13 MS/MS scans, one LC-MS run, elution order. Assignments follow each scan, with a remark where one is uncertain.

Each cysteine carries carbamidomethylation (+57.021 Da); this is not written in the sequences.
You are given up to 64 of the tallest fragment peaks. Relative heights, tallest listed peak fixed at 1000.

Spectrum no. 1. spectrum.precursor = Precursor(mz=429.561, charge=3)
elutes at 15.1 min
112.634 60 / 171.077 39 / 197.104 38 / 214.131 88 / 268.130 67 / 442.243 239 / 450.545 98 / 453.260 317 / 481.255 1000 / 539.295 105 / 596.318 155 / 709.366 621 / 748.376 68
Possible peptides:
#1 RGPP(ox)GPP(ox)GPP(ox)GPR (prob. 0.65)
Annotated peaks:
112.634 60 = ? / 171.077 39 = internal P(ox)G / 197.104 38 = b2-NH3 / 214.131 88 = b2 / 268.130 67 = internal GPP(ox) / 442.243 239 = y4 / 450.545 98 = ? / 453.260 317 = a5 / 481.255 1000 = b5 / 539.295 105 = y5 / 596.318 155 = y6 / 709.366 621 = y7 / 748.376 68 = b8

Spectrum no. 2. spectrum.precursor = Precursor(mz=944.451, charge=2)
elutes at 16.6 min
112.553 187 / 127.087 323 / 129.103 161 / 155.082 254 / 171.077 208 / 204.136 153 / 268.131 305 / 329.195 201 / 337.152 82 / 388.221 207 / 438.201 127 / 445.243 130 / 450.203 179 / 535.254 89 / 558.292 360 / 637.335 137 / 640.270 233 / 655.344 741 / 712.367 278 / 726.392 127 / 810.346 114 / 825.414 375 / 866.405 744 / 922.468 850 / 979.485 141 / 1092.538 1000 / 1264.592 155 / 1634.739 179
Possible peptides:
#1 VGPP(ox)GSNGNP(ox)GPP(ox)GPP(ox)GPSGK (prob. 0.65)
Annotated peaks:
112.553 187 = ? / 127.087 323 = internal GP-CO / 129.103 161 = a2 / 155.082 254 = internal GP / 171.077 208 = internal P(ox)G / 204.136 153 = y2 / 268.131 305 = internal GPP(ox) / 329.195 201 = ? / 337.152 82 = ? / 388.221 207 = y4 / 438.201 127 = internal P(ox)GPP(ox)G / 445.243 130 = y5 / 450.203 179 = ? / 535.254 89 = internal P(ox)GPP(ox)GP / 558.292 360 = y6 / 637.335 137 = y7-H2O / 640.270 233 = ? / 655.344 741 = y7 / 712.367 278 = y8 / 726.392 127 = ? / 810.346 114 = ? / 825.414 375 = y9 / 866.405 744 = y19++ / 922.468 850 = y10 / 979.485 141 = y11 / 1092.538 1000 = y12 / 1264.592 155 = ? / 1634.739 179 = y18

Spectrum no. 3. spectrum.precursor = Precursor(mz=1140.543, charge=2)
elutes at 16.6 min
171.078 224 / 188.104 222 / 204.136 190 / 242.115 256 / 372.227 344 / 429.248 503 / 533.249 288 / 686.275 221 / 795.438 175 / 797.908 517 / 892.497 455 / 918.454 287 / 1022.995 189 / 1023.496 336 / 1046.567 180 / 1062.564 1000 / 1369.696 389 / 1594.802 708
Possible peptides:
#1 GENGSP(ox)GAPGAP(ox)GHP(ox)GPP(ox)GPVGPAGK (prob. 0.35)
Annotated peaks:
171.078 224 = internal P(ox)G / 188.104 222 = ? / 204.136 190 = y2 / 242.115 256 = internal P(ox)GA / 372.227 344 = y4 / 429.248 503 = y5 / 533.249 288 = internal PGAP(ox)GH / 686.275 221 = b8 / 795.438 175 = y9 / 797.908 517 = y18++ / 892.497 455 = y10 / 918.454 287 = y21++ / 1022.995 189 = ? / 1023.496 336 = ? / 1046.567 180 = ? / 1062.564 1000 = y12 / 1369.696 389 = y15 / 1594.802 708 = y18

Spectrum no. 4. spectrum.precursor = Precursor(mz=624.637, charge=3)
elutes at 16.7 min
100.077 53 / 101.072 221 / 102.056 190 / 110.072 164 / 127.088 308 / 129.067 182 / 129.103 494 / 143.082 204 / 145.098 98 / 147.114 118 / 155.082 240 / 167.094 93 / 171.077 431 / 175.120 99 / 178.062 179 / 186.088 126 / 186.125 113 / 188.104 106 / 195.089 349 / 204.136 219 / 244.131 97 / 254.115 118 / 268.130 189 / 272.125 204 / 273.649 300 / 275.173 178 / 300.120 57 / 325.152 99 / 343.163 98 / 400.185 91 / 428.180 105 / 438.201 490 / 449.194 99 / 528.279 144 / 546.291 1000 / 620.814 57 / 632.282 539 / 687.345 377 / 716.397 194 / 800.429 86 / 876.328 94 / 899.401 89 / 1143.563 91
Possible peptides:
#1 GHP(ox)GPP(ox)GPP(ox)GEQGLP(ox)GTAGK (prob. 0.35)
Annotated peaks:
100.077 53 = ? / 101.072 221 = Imm-Q / 102.056 190 = Imm-E / 110.072 164 = Imm-H / 127.088 308 = internal GP-CO / 129.067 182 = internal AG / 129.103 494 = y1-H2O / 143.082 204 = internal P(ox)G-CO / 145.098 98 = ? / 147.114 118 = y1 / 155.082 240 = internal GP / 167.094 93 = a2 / 171.077 431 = internal P(ox)G / 175.120 99 = ? / 178.062 179 = ? / 186.088 126 = internal QG / 186.125 113 = y2-H2O / 188.104 106 = ? / 195.089 349 = b2 / 204.136 219 = y2 / 244.131 97 = ? / 254.115 118 = internal P(ox)GT-H2O / 268.130 189 = internal P(ox)GP / 272.125 204 = internal P(ox)GT / 273.649 300 = y6++ / 275.173 178 = y3 / 300.120 57 = internal P(ox)GE / 325.152 99 = internal GPP(ox)G / 343.163 98 = internal P(ox)GTA / 400.185 91 = internal P(ox)GTAG / 428.180 105 = internal P(ox)GEQ / 438.201 490 = internal P(ox)GPP(ox)G / 449.194 99 = ? / 528.279 144 = y6-H2O / 546.291 1000 = y6 / 620.814 57 = y13++ / 632.282 539 = b7 / 687.345 377 = ? / 716.397 194 = y8 / 800.429 86 = ? / 876.328 94 = ? / 899.401 89 = b10 / 1143.563 91 = y12

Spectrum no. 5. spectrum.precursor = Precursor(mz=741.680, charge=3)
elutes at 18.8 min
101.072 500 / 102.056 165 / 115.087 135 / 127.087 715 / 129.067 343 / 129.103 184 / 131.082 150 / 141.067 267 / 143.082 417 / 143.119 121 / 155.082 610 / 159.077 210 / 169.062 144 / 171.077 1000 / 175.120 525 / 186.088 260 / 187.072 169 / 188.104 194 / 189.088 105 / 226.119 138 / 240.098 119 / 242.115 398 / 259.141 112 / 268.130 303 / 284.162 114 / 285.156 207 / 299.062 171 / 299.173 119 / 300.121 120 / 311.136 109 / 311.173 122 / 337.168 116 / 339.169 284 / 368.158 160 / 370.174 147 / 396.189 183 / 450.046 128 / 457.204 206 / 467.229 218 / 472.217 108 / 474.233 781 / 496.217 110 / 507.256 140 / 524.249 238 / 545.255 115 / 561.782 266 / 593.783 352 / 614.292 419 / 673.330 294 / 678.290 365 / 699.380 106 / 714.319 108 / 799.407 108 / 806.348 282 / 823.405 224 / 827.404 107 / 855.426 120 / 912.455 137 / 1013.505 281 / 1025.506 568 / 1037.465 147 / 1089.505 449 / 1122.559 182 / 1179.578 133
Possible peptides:
#1 GASGP(ox)AGPP(ox)GAQGPP(ox)GLQGM(ox)P(ox)GER (prob. 0.35)
Annotated peaks:
101.072 500 = a2 / 102.056 165 = Imm-E / 115.087 135 = ? / 127.087 715 = ? / 129.067 343 = b2 / 129.103 184 = ? / 131.082 150 = ? / 141.067 267 = ? / 143.082 417 = ? / 143.119 121 = ? / 155.082 610 = ? / 159.077 210 = ? / 169.062 144 = ? / 171.077 1000 = ? / 175.120 525 = y1 / 186.088 260 = ? / 187.072 169 = ? / 188.104 194 = a3 / 189.088 105 = ? / 226.119 138 = internal AGP / 240.098 119 = ? / 242.115 398 = internal GP(ox)A / 259.141 112 = ? / 268.130 303 = internal GPP(ox) / 284.162 114 = internal P(ox)GL / 285.156 207 = ? / 299.062 171 = ? / 299.173 119 = internal GLQ / 300.121 120 = internal P(ox)GE / 311.136 109 = y5++ / 311.173 122 = ? / 337.168 116 = ? / 339.169 284 = internal P(ox)AGP / 368.158 160 = b5-H2O / 370.174 147 = internal P(ox)GAQ / 396.189 183 = internal QGPP(ox) / 450.046 128 = ? / 457.204 206 = b6 / 467.229 218 = internal PP(ox)GAQ / 472.217 108 = ? / 474.233 781 = y4 / 496.217 110 = b7-H2O / 507.256 140 = ? / 524.249 238 = internal PP(ox)GAQG / 545.255 115 = y10++ / 561.782 266 = y11-CH4SO++ / 593.783 352 = y11++ / 614.292 419 = y6-CH4SO / 673.330 294 = ? / 678.290 365 = y6 / 699.380 106 = ? / 714.319 108 = ? / 799.407 108 = ? / 806.348 282 = y7 / 823.405 224 = ? / 827.404 107 = ? / 855.426 120 = ? / 912.455 137 = y9-CH4SO / 1013.505 281 = ? / 1025.506 568 = y10-CH4SO / 1037.465 147 = b13 / 1089.505 449 = y10 / 1122.559 182 = y11-CH4SO / 1179.578 133 = y12-CH4SO

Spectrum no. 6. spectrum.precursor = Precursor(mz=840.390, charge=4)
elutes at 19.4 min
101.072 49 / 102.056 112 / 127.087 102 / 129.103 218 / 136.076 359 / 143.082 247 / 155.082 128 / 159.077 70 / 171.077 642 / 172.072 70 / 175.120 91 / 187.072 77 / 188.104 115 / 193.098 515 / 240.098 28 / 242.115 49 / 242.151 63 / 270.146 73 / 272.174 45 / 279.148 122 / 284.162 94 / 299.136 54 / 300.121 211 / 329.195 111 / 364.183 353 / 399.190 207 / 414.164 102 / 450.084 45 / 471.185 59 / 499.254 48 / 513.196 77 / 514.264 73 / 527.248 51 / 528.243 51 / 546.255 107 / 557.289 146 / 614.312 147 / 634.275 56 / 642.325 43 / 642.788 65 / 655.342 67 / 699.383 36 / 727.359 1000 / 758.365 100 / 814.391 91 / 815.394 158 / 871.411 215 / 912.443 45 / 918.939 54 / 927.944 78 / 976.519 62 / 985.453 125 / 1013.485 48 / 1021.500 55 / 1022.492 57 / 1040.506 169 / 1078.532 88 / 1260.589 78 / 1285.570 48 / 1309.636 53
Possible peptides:
#1 GYP(ox)GLDGAKGEAGAP(ox)GVKGESGSP(ox)GENGSP(ox)GPMGPR (prob. 0.30)
Annotated peaks:
101.072 49 = ? / 102.056 112 = Imm-E / 127.087 102 = internal GP-CO / 129.103 218 = ? / 136.076 359 = Imm-Y / 143.082 247 = internal P(ox)G-CO / 155.082 128 = internal GP / 159.077 70 = internal GE-CO / 171.077 642 = internal P(ox)G / 172.072 70 = internal NG / 175.120 91 = y1 / 187.072 77 = internal GE / 188.104 115 = ? / 193.098 515 = a2 / 240.098 28 = ? / 242.115 49 = internal GAP(ox) / 242.151 63 = ? / 270.146 73 = internal P(ox)GV / 272.174 45 = y2 / 279.148 122 = y5++ / 284.162 94 = internal P(ox)GL / 299.136 54 = internal GAP(ox)G / 300.121 211 = internal P(ox)GE / 329.195 111 = y3 / 364.183 353 = y7++ / 399.190 207 = y8-NH3++ / 414.164 102 = internal P(ox)GEN / 450.084 45 = ? / 471.185 59 = internal P(ox)GENG / 499.254 48 = ? / 513.196 77 = ? / 514.264 73 = ? / 527.248 51 = internal P(ox)GLDGA / 528.243 51 = ? / 546.255 107 = ? / 557.289 146 = y5 / 614.312 147 = y6 / 634.275 56 = y13-NH3++ / 642.325 43 = ? / 642.788 65 = y13++ / 655.342 67 = ? / 699.383 36 = ? / 727.359 1000 = y7 / 758.365 100 = ? / 814.391 91 = y8 / 815.394 158 = ? / 871.411 215 = y9 / 912.443 45 = ? / 918.939 54 = ? / 927.944 78 = ? / 976.519 62 = ? / 985.453 125 = y10 / 1013.485 48 = ? / 1021.500 55 = ? / 1022.492 57 = ? / 1040.506 169 = ? / 1078.532 88 = ? / 1260.589 78 = b14 / 1285.570 48 = ? / 1309.636 53 = ?

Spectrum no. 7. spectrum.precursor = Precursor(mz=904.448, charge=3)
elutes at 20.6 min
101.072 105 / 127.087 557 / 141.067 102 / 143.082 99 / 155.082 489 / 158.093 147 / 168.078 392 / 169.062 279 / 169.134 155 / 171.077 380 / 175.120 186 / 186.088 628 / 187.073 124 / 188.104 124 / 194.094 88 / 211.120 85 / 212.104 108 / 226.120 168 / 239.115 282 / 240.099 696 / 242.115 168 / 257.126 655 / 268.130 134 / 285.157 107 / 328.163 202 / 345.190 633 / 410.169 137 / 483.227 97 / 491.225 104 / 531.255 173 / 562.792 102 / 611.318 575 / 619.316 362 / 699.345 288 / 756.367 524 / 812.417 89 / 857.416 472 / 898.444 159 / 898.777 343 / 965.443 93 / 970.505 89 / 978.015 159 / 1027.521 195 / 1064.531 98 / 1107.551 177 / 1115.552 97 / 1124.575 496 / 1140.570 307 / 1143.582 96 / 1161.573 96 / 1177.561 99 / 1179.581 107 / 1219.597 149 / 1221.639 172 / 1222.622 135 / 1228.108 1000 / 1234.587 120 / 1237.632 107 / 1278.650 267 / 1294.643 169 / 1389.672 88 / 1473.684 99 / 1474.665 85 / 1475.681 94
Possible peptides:
#1 QGAP(ox)GASGDRGPP(ox)GPVGPPGLTGPAGEP(ox)GR (prob. 0.65)
Annotated peaks:
101.072 105 = a1 / 127.087 557 = internal GP-CO / 141.067 102 = ? / 143.082 99 = internal P(ox)G-CO / 155.082 489 = internal GP / 158.093 147 = a2 / 168.078 392 = b2-H2O / 169.062 279 = b2-NH3 / 169.134 155 = ? / 171.077 380 = internal P(ox)G / 175.120 186 = y1 / 186.088 628 = b2 / 187.073 124 = internal GE / 188.104 124 = ? / 194.094 88 = ? / 211.120 85 = ? / 212.104 108 = ? / 226.120 168 = internal GPA / 239.115 282 = b3-H2O / 240.099 696 = b3-NH3 / 242.115 168 = internal GAP(ox) / 257.126 655 = b3 / 268.130 134 = internal GPP(ox) / 285.157 107 = ? / 328.163 202 = y3-NH3 / 345.190 633 = y3 / 410.169 137 = b5-NH3 / 483.227 97 = ? / 491.225 104 = ? / 531.255 173 = y5 / 562.792 102 = y12++ / 611.318 575 = y13++ / 619.316 362 = ? / 699.345 288 = y7 / 756.367 524 = y8 / 812.417 89 = ? / 857.416 472 = y9 / 898.444 159 = p-H2O+++ / 898.777 343 = p-NH3+++ / 965.443 93 = ? / 970.505 89 = y10 / 978.015 159 = y21++ / 1027.521 195 = y11 / 1064.531 98 = ? / 1107.551 177 = y24++ / 1115.552 97 = ? / 1124.575 496 = y12 / 1140.570 307 = ? / 1143.582 96 = ? / 1161.573 96 = ? / 1177.561 99 = ? / 1179.581 107 = ? / 1219.597 149 = y27-NH3++ / 1221.639 172 = y13 / 1222.622 135 = ? / 1228.108 1000 = y27++ / 1234.587 120 = ? / 1237.632 107 = ? / 1278.650 267 = y14 / 1294.643 169 = ? / 1389.672 88 = ? / 1473.684 99 = b17-NH3 / 1474.665 85 = ? / 1475.681 94 = ?

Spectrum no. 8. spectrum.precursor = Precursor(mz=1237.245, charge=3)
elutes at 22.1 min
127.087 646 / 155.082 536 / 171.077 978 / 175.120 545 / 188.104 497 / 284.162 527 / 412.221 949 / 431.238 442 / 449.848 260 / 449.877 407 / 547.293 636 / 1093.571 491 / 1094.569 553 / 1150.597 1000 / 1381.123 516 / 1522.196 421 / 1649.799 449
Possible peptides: not identified

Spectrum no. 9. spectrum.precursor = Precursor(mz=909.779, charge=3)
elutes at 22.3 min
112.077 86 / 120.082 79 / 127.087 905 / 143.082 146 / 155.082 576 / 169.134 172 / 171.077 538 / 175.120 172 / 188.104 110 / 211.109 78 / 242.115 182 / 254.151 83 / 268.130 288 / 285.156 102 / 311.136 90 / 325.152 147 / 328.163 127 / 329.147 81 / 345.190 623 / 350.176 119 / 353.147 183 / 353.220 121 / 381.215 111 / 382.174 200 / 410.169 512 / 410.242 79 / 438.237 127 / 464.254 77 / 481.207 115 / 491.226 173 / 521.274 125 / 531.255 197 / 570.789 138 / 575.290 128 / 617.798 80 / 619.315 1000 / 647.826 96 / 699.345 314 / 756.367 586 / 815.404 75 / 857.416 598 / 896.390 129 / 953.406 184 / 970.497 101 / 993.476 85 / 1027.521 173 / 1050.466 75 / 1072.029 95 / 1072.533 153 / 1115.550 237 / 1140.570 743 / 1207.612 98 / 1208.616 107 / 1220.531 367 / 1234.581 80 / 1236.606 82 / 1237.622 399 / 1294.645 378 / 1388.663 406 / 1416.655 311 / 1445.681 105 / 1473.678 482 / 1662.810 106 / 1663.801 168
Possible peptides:
#1 QGAP(ox)GASGDRGPP(ox)GPVGPP(ox)GLTGPAGEP(ox)GR (prob. 0.40)
Annotated peaks:
112.077 86 = ? / 120.082 79 = ? / 127.087 905 = internal GP-CO / 143.082 146 = internal P(ox)G-CO / 155.082 576 = internal GP / 169.134 172 = ? / 171.077 538 = internal P(ox)G / 175.120 172 = y1 / 188.104 110 = ? / 211.109 78 = internal PP(ox) / 242.115 182 = internal GAP(ox) / 254.151 83 = internal GPV / 268.130 288 = internal GPP(ox) / 285.156 102 = ? / 311.136 90 = ? / 325.152 147 = internal GPP(ox)G / 328.163 127 = y3-NH3 / 329.147 81 = internal P(ox)GAS / 345.190 623 = y3 / 350.176 119 = y7++ / 353.147 183 = b4-NH3 / 353.220 121 = ? / 381.215 111 = internal PP(ox)GL / 382.174 200 = ? / 410.169 512 = b5-NH3 / 410.242 79 = ? / 438.237 127 = ? / 464.254 77 = internal PP(ox)GPV / 481.207 115 = b6-NH3 / 491.226 173 = ? / 521.274 125 = internal PP(ox)GPVG / 531.255 197 = y5 / 570.789 138 = y12++ / 575.290 128 = ? / 617.798 80 = ? / 619.315 1000 = y13++ / 647.826 96 = y14++ / 699.345 314 = y7 / 756.367 586 = y8 / 815.404 75 = ? / 857.416 598 = y9 / 896.390 129 = b10-NH3 / 953.406 184 = b11-NH3 / 970.497 101 = y10 / 993.476 85 = ? / 1027.521 173 = y11 / 1050.466 75 = b12-NH3 / 1072.029 95 = y23++ / 1072.533 153 = y23++ 13C / 1115.550 237 = y24++ / 1140.570 743 = y12 / 1207.612 98 = ? / 1208.616 107 = ? / 1220.531 367 = b14-NH3 / 1234.581 80 = ? / 1236.606 82 = ? / 1237.622 399 = y13 / 1294.645 378 = y14 / 1388.663 406 = ? / 1416.655 311 = b16-NH3 / 1445.681 105 = ? / 1473.678 482 = b17-NH3 / 1662.810 106 = ? / 1663.801 168 = ?

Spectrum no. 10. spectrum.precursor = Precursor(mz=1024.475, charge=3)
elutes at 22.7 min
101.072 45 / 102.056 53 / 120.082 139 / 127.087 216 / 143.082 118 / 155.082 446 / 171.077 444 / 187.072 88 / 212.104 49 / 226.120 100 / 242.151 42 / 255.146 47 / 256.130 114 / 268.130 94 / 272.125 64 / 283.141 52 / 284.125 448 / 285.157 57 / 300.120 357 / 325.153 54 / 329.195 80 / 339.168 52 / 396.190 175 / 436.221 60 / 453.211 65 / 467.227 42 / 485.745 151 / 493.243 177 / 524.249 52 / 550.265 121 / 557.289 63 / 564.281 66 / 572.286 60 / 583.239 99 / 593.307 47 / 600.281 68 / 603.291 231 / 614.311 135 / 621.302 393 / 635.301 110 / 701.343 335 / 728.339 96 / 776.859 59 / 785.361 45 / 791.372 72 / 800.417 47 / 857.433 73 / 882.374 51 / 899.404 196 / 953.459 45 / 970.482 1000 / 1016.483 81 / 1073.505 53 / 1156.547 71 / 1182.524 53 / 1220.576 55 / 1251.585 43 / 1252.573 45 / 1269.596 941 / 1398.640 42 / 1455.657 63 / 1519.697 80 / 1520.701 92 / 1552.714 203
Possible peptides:
#1 GPP(ox)GPAGAP(ox)GPQGFQGNPGEP(ox)GEP(ox)GVSGPMGPR (prob. 0.65)
Annotated peaks:
101.072 45 = Imm-Q / 102.056 53 = Imm-E / 120.082 139 = Imm-F / 127.087 216 = a2 / 143.082 118 = internal P(ox)G-CO / 155.082 446 = b2 / 171.077 444 = internal P(ox)G / 187.072 88 = internal GE / 212.104 49 = internal NP / 226.120 100 = internal PQ / 242.151 42 = ? / 255.146 47 = y2-NH3 / 256.130 114 = ? / 268.130 94 = b3 / 272.125 64 = ? / 283.141 52 = internal GPQ / 284.125 448 = internal PGE / 285.157 57 = ? / 300.120 357 = internal GEP(ox) / 325.153 54 = b4 / 329.195 80 = y3 / 339.168 52 = internal P(ox)GPA / 396.190 175 = internal P(ox)GPQ / 436.221 60 = internal PP(ox)GPA / 453.211 65 = internal P(ox)GPQG / 467.227 42 = internal P(ox)GPAGA / 485.745 151 = y10++ / 493.243 177 = b6 / 524.249 52 = ? / 550.265 121 = b7 / 557.289 63 = y5 / 564.281 66 = ? / 572.286 60 = ? / 583.239 99 = internal PGEP(ox)GE / 593.307 47 = a8 / 600.281 68 = internal P(ox)GPQGF / 603.291 231 = b8-H2O / 614.311 135 = y6 / 621.302 393 = b8 / 635.301 110 = y13++ / 701.343 335 = y7 / 728.339 96 = y15++ / 776.859 59 = y16++ / 785.361 45 = ? / 791.372 72 = b10 / 800.417 47 = y8 / 857.433 73 = y9 / 882.374 51 = ? / 899.404 196 = ? / 953.459 45 = y10-NH3 / 970.482 1000 = y10 / 1016.483 81 = b12 / 1073.505 53 = b13 / 1156.547 71 = y12 / 1182.524 53 = ? / 1220.576 55 = b14 / 1251.585 43 = y13-H2O / 1252.573 45 = y13-NH3 / 1269.596 941 = y13 / 1398.640 42 = y14 / 1455.657 63 = y15 / 1519.697 80 = b17 / 1520.701 92 = b17 13C / 1552.714 203 = y16

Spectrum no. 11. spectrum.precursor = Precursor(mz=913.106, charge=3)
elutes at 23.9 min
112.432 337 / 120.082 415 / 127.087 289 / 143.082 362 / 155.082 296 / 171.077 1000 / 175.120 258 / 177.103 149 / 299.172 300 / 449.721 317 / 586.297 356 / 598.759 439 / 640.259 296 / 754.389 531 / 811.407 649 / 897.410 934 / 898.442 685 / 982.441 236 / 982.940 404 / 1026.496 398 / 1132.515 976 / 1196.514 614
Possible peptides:
#1 GFTGLQGLP(ox)GP(ox)P(ox)GPSGDQGASGPAGP(ox)SGPR (prob. 0.10)
#2 GFTGLQGLP(ox)GP(ox)P(ox)GPSGDQGASGPAGPSGP(ox)R (prob. 0.10)
#3 GFTGLQGLP(ox)GPP(ox)GP(ox)SGDQGASGPAGP(ox)SGPR (prob. 0.10)
#4 GFTGLQGLP(ox)GPP(ox)GP(ox)SGDQGASGPAGPSGP(ox)R (prob. 0.10)
Annotated peaks, assuming the first:
112.432 337 = ? / 120.082 415 = Imm-F / 127.087 289 = internal GP-CO / 143.082 362 = internal P(ox)G-CO / 155.082 296 = internal GP / 171.077 1000 = internal P(ox)G / 175.120 258 = y1 / 177.103 149 = a2 / 299.172 300 = internal GLQ / 449.721 317 = y10++ / 586.297 356 = y6 / 598.759 439 = ? / 640.259 296 = ? / 754.389 531 = y8 / 811.407 649 = y9 / 897.410 934 = y20++ / 898.442 685 = y10 / 982.441 236 = y22++ / 982.940 404 = y22++ 13C / 1026.496 398 = y12 / 1132.515 976 = ? / 1196.514 614 = ?

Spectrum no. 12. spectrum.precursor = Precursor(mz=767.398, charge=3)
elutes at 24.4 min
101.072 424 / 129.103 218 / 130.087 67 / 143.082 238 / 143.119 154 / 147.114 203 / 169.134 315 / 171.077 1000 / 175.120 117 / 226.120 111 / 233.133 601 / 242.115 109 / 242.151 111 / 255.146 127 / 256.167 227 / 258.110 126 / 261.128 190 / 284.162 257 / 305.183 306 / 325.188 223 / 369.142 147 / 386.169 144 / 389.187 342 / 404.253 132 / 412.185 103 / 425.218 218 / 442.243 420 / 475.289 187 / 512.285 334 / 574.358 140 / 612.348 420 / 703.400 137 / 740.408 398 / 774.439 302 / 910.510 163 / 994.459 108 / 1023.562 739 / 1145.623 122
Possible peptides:
#1 GVQGPQGEP(ox)GAP(ox)GLP(ox)GIQGLP(ox)GPR (prob. 0.35)
Annotated peaks:
101.072 424 = Imm-Q / 129.103 218 = a2 / 130.087 67 = ? / 143.082 238 = ? / 143.119 154 = ? / 147.114 203 = ? / 169.134 315 = ? / 171.077 1000 = ? / 175.120 117 = y1 / 226.120 111 = ? / 233.133 601 = ? / 242.115 109 = internal P(ox)GA / 242.151 111 = ? / 255.146 127 = y2-NH3 / 256.167 227 = ? / 258.110 126 = ? / 261.128 190 = ? / 284.162 257 = internal P(ox)GL / 305.183 306 = ? / 325.188 223 = ? / 369.142 147 = ? / 386.169 144 = ? / 389.187 342 = ? / 404.253 132 = ? / 412.185 103 = internal PQGE / 425.218 218 = y4-NH3 / 442.243 420 = y4 / 475.289 187 = ? / 512.285 334 = y10++ / 574.358 140 = ? / 612.348 420 = y6 / 703.400 137 = ? / 740.408 398 = y7 / 774.439 302 = ? / 910.510 163 = y9 / 994.459 108 = b11 / 1023.562 739 = y10 / 1145.623 122 = ?

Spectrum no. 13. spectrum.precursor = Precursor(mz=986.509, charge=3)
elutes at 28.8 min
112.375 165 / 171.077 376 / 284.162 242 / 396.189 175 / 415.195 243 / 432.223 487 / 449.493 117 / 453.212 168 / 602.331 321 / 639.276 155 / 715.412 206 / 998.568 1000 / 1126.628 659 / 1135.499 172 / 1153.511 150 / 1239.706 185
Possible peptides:
#1 GPSGEAGTAGPP(ox)GTP(ox)GPQGLLGAP(ox)GILGLP(ox)GSR (prob. 0.35)
Annotated peaks:
112.375 165 = ? / 171.077 376 = internal P(ox)G / 284.162 242 = internal P(ox)GI / 396.189 175 = internal P(ox)GPQ / 415.195 243 = y4-NH3 / 432.223 487 = y4 / 449.493 117 = ? / 453.212 168 = internal P(ox)GPQG / 602.331 321 = y6 / 639.276 155 = b8-H2O / 715.412 206 = y7 / 998.568 1000 = y10 / 1126.628 659 = y12 / 1135.499 172 = b14-H2O / 1153.511 150 = b14 / 1239.706 185 = y13

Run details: The sample comes from Homo sapiens. Sample details: material: articular cartilage; extract: superficial zone. Proteins were subjected to digestion with trypsin. The measurements were made on Q Exactive.